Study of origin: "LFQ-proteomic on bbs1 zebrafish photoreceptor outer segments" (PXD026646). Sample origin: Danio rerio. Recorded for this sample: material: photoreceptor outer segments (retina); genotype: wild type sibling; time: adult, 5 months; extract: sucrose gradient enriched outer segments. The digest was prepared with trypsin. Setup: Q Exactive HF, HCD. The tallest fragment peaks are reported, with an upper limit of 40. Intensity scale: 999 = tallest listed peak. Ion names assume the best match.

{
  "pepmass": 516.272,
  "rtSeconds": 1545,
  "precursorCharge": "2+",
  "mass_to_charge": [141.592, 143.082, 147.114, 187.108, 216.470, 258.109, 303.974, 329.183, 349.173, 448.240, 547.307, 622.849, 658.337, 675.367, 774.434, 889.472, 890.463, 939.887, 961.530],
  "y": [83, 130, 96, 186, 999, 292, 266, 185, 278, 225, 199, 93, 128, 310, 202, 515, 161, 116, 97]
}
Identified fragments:
147.114: y1 +K
349.173: y3 +SD
448.240: y4 +V
547.307: y5 +V
675.367: y6 +Q
774.434: y7 +V
889.472: y8 +D
143.082: b2 +AA
258.109: b3 +D
658.337: y6-NH3
329.183: y6-H2O++
187.108: internal VS
Putative peptide: AADVQVVSDK
Match confidence: almost certain
Elemental formula: C43H74N12O17
Calculated mass: 1030.5295 Da
Matched intensity: 60%
Cleavages seen: 7 of 9
Protein match: Drebrin-like b isoform X2 (dbnlb, A0A8M9QIL1)
Position in protein: 346-355
Organism: Danio rerio
Order not fixed by the main ion series: S8-D9